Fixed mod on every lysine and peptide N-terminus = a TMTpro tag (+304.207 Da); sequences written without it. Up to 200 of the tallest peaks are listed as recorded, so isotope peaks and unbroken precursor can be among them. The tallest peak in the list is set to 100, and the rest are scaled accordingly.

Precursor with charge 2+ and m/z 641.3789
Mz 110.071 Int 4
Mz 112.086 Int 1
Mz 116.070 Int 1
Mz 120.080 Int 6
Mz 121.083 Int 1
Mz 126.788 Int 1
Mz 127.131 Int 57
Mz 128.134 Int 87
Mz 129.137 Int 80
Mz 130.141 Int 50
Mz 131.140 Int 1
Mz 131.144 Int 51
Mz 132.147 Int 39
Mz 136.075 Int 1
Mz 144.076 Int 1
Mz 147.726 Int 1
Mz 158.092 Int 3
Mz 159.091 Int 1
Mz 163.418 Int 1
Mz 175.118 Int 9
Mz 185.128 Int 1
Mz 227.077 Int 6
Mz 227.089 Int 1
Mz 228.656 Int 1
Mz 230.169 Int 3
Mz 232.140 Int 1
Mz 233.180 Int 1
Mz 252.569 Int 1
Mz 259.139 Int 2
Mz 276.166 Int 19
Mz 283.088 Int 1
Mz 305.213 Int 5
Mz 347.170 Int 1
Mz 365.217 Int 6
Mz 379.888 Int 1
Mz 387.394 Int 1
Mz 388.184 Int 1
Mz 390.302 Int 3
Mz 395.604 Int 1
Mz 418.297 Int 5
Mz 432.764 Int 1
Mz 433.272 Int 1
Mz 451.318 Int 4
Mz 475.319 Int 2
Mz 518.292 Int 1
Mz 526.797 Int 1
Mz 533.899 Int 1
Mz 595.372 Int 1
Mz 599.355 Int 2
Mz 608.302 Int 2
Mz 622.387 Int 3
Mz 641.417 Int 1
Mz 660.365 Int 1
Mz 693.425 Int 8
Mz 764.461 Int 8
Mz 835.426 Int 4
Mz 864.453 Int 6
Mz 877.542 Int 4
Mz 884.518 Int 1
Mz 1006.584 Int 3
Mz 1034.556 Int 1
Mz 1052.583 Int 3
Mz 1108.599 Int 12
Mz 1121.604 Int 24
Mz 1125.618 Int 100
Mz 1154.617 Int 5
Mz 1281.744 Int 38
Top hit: LGFAALETR
ID confidence: firm, 99%
Elemental formula: C52[13C]7H97N13[15N]2O16; Calculated mass: 1280.7413 Da; Matched intensity: 72%; Bonds covered: 8 of 8; Precursor neutral mass: 1280.743 Da
Assignments: 112.09 imm R-17 | 120.08 imm F | 121.08 imm F iso1 | 127.13 reporter | 128.13 reporter | 129.14 reporter | 130.14 reporter | 131.14 reporter | 131.14 reporter | 132.15 reporter | 158.09 y1-17 | 175.12 y1 | 259.14 y2-17 | 276.17 y2 | 305.21 whole tag | 347.17 int(GFAA) | 388.18 y3-17 | 390.30 a1 | 418.30 b1 | 475.32 b2 | 518.29 y4 | 622.39 b3 | 660.37 y6 | 693.43 b4 | 764.46 b5 | 864.45 y8 | 877.54 b6 | 1006.58 b7 | 1281.74 parent

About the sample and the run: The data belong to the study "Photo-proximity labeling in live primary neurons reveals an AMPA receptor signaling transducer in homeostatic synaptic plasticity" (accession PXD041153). Recorded for this sample: organism: Rattus norvegicus; material: primary neurons. Digestion of the proteins employed trypsin. The measurements were made on Orbitrap Exploris 480. Fragments with a clear isotope pattern were recalculated as singly charged ions.